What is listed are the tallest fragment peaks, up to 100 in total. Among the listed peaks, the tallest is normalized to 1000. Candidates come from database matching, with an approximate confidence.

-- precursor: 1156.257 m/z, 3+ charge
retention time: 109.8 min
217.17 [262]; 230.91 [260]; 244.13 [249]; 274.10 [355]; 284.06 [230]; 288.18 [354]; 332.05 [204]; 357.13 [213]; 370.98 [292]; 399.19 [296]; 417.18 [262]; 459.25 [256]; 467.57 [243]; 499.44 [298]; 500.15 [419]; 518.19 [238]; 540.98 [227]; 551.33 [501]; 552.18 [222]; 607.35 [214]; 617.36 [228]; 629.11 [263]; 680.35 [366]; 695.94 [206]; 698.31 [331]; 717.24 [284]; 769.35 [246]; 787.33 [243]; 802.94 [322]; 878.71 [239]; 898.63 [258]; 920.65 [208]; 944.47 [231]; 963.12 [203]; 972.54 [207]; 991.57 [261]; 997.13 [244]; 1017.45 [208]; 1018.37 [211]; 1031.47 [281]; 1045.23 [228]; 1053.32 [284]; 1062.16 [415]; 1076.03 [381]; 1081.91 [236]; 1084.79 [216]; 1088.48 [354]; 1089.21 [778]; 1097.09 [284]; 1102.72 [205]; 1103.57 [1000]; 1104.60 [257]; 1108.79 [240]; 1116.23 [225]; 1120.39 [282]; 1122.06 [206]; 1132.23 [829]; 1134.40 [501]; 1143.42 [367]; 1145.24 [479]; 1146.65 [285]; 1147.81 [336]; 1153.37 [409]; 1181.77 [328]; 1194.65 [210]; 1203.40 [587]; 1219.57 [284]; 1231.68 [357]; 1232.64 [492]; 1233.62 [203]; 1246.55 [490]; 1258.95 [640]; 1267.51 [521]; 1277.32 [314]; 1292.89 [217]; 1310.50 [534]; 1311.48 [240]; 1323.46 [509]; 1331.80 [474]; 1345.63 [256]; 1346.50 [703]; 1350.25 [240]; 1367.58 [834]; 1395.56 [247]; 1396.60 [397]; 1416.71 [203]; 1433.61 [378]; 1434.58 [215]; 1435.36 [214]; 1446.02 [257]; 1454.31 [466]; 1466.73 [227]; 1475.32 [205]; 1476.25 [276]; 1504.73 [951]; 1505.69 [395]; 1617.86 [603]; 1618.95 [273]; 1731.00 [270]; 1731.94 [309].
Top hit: ETADTDTAEQVIASFR[+0.9840]ILASDKPYILAEELR
How sure: 90%
Molecular formula: C152H244N38O54
Monoisotopic mass: 3465.7515 Da
Backbone bonds with an ion: 21 of 30
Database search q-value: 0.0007
Peak annotations:
y9: 1103.57
y13: 1504.73
y24^2: 1367.58
y11: 1346.50
y14: 1617.86
y21^2: 1203.40
y22^2: 1267.51
y23^2: 1331.80
b5-H2O: 500.15
y20^2: 1153.37
y13 M+1: 1505.69
y12: 1433.61
b11-H2O: 1143.42
y10: 1231.68
a3: 274.10
y2: 288.18
y15 M+1: 1731.94
y3-H2O or b4-H2O: 399.19
y19^2: 1097.09
y15: 1731.00
y3: 417.18
b2: 230.91
y9 M+1: 1104.60
b13: 1345.63
b8-H2O: 787.33
b5: 518.19
y16^2: 944.47
b3-H2O: 284.06
y5: 617.36
y12 M+1: 1434.58
y17^2: 1018.37
y26^2: 1475.32
y12-NH3 or b26-H2O^2: 1416.71

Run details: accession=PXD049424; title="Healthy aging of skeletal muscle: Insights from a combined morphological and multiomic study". The sample was sourced from Homo sapiens. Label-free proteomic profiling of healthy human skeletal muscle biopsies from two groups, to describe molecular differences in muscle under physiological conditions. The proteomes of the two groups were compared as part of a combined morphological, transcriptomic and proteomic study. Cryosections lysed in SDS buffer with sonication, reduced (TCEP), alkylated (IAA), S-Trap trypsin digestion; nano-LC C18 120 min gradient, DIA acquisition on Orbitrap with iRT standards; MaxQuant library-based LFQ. Recorded for this sample: material: skeletal muscle biopsy; clinical group: healthy (no neuromuscular disorder); extract: whole tissue protein lysate, tryptic digest. Enzyme used for proteolysis: trypsin. The peptide ions were fragmented by HCD; the mass spectrometer was Orbitrap Fusion Lumos. Expect fragment mass errors of up to 0.5 m/z.